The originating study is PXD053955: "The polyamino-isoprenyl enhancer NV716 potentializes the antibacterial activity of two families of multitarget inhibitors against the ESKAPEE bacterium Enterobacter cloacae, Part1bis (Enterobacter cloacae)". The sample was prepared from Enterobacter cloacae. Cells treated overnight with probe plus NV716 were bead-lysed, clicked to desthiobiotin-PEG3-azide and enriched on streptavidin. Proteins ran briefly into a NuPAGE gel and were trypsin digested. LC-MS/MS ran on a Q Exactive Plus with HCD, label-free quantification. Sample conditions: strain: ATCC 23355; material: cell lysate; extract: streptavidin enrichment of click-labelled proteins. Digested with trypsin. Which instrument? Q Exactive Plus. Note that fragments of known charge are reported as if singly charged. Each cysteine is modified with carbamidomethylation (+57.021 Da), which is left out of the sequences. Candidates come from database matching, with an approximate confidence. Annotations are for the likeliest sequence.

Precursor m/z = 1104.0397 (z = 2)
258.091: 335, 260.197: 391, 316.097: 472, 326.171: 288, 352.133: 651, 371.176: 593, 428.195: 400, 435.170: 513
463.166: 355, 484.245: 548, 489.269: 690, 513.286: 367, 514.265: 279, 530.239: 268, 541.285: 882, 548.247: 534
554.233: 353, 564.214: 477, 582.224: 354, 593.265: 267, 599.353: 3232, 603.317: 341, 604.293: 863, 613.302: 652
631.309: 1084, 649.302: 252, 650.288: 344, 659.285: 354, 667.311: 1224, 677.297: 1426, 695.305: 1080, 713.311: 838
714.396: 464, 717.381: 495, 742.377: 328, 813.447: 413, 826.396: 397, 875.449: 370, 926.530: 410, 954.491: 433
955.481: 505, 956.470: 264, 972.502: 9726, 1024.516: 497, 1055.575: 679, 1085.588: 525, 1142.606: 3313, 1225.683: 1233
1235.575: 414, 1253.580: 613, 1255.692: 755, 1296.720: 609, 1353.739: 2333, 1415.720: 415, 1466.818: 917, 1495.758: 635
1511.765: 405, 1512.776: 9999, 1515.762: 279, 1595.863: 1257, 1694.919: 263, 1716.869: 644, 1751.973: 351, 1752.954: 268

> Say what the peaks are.
260.197 -> y2 +IK | 489.269 -> y4 +ND | 604.293 -> y5 +D | 717.381 -> y6 +I | 875.449 -> y8 +GT | 972.502 -> y9 +P | 1085.588 -> y10 +L | 1142.606 -> y11 +G | 1255.692 -> y12 +I | 1415.720 -> y13 +C | 1512.776 -> y14 +P | 1716.869 -> y16 +GF | 695.305 -> b6 | 1235.575 -> b11 | 954.491 -> y9-H2O | 955.481 -> y9-NH3 | 1495.758 -> y14-NH3 | 326.171 -> b3-H2O | 631.309 -> b6-CH4SO | 677.297 -> b6-H2O | 667.311 -> a6 | 258.091 -> internal PC | 352.133 -> internal M(ox)GF | 371.176 -> internal PCI | 428.195 -> internal PCIG | 541.285 -> internal PCIGL

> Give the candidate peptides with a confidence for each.
  LTEM(ox)GFPCIGLPGTIDNDIK - 99%

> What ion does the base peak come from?
The peak at m/z 1512.776 is assigned to y14, which represents the last 14 residues (PCIGLPGTIDNDIK), charge 1+.

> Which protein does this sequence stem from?
ATP-dependent 6-phosphofructokinase (pfkA, Q9Z6C3), residues 113 to 132.

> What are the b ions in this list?
b6 and b11.

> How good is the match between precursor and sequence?
Calculation gives m/z 1104.0398, hence an error of -0.1 ppm.